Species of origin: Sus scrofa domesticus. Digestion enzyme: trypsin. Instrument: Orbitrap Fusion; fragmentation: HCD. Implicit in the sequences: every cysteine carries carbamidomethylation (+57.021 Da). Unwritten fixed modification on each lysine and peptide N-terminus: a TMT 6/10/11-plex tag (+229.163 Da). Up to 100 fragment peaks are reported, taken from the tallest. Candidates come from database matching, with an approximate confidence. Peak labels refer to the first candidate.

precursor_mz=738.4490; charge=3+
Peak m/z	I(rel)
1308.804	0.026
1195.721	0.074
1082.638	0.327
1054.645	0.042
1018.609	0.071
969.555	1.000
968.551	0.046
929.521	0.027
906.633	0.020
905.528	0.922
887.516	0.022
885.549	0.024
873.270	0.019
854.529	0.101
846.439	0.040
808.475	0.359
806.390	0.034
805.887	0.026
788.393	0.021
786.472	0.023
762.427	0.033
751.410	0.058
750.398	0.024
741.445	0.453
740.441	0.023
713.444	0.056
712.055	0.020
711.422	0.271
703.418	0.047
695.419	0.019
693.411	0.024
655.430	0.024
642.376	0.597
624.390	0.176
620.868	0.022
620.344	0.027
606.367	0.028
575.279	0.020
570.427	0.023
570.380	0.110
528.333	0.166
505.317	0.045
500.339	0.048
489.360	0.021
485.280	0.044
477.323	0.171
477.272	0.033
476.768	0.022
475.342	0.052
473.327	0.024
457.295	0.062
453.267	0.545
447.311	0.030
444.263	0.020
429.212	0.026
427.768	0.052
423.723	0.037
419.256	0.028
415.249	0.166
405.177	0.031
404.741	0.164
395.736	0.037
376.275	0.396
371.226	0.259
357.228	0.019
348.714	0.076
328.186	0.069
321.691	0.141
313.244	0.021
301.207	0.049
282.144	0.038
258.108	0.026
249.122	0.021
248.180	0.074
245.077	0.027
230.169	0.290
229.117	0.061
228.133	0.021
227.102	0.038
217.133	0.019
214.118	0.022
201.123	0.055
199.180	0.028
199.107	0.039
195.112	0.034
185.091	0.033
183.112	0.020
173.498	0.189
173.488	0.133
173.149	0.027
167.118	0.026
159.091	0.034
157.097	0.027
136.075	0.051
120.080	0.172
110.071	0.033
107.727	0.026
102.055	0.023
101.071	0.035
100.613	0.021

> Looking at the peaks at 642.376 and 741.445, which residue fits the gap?
Difference 99.069, in line with valine (V) (residue mass 99.068).

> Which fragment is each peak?
376.275 → y(1) +K
477.323 → y(2) +T
624.390 → y(3) +F
711.422 → y(4) +S
808.475 → y(5) +P
404.741 → y(5)++
905.528 → y(6) +P
453.267 → y(6)++
1018.609 → y(7) +I
301.207 → b(1) +A
415.249 → b(2) +N
528.333 → b(3) +I
642.376 → b(4) +N
741.445 → b(5) +V
854.529 → b(6) +L
969.555 → b(7) +D
1082.638 → b(8) +L
1195.721 → b(9) +I
1308.804 → b(10) +I
693.411 → y(4)-H2O
395.736 → y(5)-H2O++
887.516 → y(6)-H2O
444.263 → y(6)-H2O++
500.339 → a(3)
713.444 → a(5)
1054.645 → a(8)
157.097 → internal PS-CO
167.118 → internal PP-CO
185.091 → internal PS
195.112 → internal PP
201.123 → internal LD-CO
214.118 → internal NV
228.133 → internal NI
229.117 → internal LD
249.122 → internal FT
282.144 → internal PPS
328.186 → internal VLD
429.212 → internal PPSF
120.080 → imm(F)
230.169 → cleaved tag

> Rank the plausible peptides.
ANINVLDLIIPPSFTK
Confidence: near certain
Close rivals: none in contention

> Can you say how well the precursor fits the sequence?
m/z (calc) = 738.4485; error = +0.7 ppm.

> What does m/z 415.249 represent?
That peak, m/z 415.249, is b(2): the first 2 residues (AN), charge 1+.

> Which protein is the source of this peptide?
Titin (A0A480SN35), residues 131 to 146.

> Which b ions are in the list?
b1, b2, b3, b4, b5, b6, b7, b8, b9 and b10.